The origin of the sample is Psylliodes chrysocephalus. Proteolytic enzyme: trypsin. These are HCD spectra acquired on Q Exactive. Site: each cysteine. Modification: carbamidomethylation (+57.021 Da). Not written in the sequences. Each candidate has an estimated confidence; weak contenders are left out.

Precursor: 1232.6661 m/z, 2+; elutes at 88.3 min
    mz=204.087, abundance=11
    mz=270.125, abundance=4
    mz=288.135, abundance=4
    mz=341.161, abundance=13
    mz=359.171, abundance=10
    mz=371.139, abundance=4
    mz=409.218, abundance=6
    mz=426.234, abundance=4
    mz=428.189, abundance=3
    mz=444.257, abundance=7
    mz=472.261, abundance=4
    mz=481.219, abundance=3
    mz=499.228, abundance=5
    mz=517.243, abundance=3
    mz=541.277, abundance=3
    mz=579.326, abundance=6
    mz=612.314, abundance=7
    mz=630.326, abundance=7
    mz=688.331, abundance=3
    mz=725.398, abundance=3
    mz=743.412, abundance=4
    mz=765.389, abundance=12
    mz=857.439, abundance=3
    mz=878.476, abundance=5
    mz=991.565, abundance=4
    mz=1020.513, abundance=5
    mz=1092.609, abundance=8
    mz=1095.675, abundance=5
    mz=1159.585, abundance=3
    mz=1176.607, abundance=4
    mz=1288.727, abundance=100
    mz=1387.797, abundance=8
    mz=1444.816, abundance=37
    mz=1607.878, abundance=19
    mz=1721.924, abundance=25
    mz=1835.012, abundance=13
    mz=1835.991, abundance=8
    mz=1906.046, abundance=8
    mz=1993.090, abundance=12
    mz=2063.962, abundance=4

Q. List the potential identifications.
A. WTAISALNYGVPVTLIGEAVFSR, probability 99%

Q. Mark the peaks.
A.
270.125: b2-H2O
288.135: b2
341.161: b3-H2O
359.171: b3
409.218: y3
472.261: b4
541.277: b5-H2O
579.326: y5
612.314: b6-H2O
630.326: b6
725.398: b7-H2O
743.412: b7
765.389: y7
878.476: y8
991.565: y9
1020.513: b9
1092.609: y10
1159.585: b11-NH3
1176.607: b11
1288.727: y12
1387.797: y13
1444.816: y14
1607.878: y15
1721.924: y16
1835.012: y17
1906.046: y18
1993.090: y19